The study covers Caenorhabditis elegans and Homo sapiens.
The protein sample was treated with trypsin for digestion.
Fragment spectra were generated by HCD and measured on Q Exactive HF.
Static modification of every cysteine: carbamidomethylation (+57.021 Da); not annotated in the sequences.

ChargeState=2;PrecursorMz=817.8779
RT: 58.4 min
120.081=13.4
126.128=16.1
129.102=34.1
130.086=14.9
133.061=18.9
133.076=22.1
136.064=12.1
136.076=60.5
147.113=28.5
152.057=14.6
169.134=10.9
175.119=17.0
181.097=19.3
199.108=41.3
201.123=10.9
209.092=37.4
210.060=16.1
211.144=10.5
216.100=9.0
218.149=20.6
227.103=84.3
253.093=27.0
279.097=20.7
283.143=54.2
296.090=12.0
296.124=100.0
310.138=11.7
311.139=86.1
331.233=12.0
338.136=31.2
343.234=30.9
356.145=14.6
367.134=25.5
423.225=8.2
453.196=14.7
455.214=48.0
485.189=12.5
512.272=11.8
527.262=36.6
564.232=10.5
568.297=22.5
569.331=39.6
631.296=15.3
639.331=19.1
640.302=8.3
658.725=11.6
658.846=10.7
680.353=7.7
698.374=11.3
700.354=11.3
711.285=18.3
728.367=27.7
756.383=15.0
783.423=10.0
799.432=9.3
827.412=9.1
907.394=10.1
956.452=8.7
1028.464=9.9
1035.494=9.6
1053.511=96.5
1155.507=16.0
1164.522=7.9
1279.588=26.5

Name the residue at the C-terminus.
Lysine [K].

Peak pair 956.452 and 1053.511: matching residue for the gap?
Observed 97.059, residue mass 97.053, matched to proline (P).

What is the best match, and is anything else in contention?
* EPEPEPEEEPEPVK (99%)

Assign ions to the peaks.
129.102 = y1-18 | 130.086 = y1-17 | 147.113 = y1 | 199.108 = a2 | 209.092 = b2-18 | 227.103 = b2 | 338.136 = b3-18 | 343.234 = y3 | 356.145 = b3 | 423.225 = internal PEPV | 453.196 = b4 | 485.189 = internal EPEE | 527.262 = y9^2 | 564.232 = b5-18 | 569.331 = y5 | 631.296 = y11-18^2 | 640.302 = y11^2 | 680.353 = y6-18 | 698.374 = y6 | 711.285 = internal PEPEEE | 827.412 = y7 | 956.452 = y8 | 1035.494 = y9-18 | 1053.511 = y9 | 1164.522 = y10-18 | 1279.588 = y11

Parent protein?
Protein PFC0760c-like (CELE_T12D8.9, G5EFT0, Caenorhabditis elegans), residues 705 to 718.

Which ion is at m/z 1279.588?
That peak, m/z 1279.588, is y11: the last 11 residues (PEPEEEPEPVK), charge 1+.